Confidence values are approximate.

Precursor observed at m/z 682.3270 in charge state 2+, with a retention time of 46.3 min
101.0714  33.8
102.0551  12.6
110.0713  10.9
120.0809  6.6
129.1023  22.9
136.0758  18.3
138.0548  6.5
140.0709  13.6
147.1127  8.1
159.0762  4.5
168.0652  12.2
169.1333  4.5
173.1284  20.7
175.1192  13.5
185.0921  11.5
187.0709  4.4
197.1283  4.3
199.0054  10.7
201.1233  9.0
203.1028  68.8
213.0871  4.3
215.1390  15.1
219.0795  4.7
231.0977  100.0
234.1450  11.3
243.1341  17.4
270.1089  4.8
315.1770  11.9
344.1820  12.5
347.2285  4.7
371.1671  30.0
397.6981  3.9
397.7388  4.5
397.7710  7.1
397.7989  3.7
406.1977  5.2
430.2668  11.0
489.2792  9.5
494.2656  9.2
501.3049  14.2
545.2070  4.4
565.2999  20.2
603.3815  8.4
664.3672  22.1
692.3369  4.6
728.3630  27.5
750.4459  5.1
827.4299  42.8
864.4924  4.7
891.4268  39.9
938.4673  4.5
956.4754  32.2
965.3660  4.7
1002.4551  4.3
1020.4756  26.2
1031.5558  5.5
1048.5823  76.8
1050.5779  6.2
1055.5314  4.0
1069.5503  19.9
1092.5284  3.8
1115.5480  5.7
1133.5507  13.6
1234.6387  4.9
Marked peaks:
* 147.1127 = y1
* 234.1450 = y2
* 347.2285 = y3
* 494.2656 = y4
* 565.2999 = y5
* 728.3630 = y6
* 891.4268 = y7
* 1020.4756 = y8
* 1133.5507 = y9
* 231.0977 = b2
* 344.1820 = b3
* 129.1023 = y1-H2O
* 430.2668 = y4-CH4SO
* 501.3049 = y5-CH4SO
* 664.3672 = y6-CH4SO
* 827.4299 = y7-CH4SO
* 956.4754 = y8-CH4SO
* 1002.4551 = y8-H2O
* 1069.5503 = y9-CH4SO
* 1115.5480 = y9-H2O
* 213.0871 = b2-H2O
* 203.1028 = a2
* 406.1977 = internal-IEY
* 545.2070 = internal-YYAM[Oxidation]
* 102.0551 = imm E
* 136.0758 = imm Y
Peptide matches:
- TEIEYYAM[Oxidation]LSK, probability 0.99
Modifications: oxidation on M8
Molecular formula: C61H94N12O21S
Precursor mass error: +1.3 ppm
Matched intensity: 58%
Bond coverage: 9 of 10
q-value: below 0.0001
Source protein: Large ribosomal subunit protein eL30 (G4VQR9)
Organism: Schistosoma mansoni
Measured neutral mass: 1362.639 Da
Order not shown by the fragments: T1-E2

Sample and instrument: Material from Schistosoma mansoni was analysed. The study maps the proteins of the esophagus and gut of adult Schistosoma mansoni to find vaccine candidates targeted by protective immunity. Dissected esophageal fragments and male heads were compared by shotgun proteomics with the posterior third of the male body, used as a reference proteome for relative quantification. Recorded for this sample: material: esophageal fragment; time: adult, 45 days after mouse infection. The protein sample was treated with trypsin for digestion.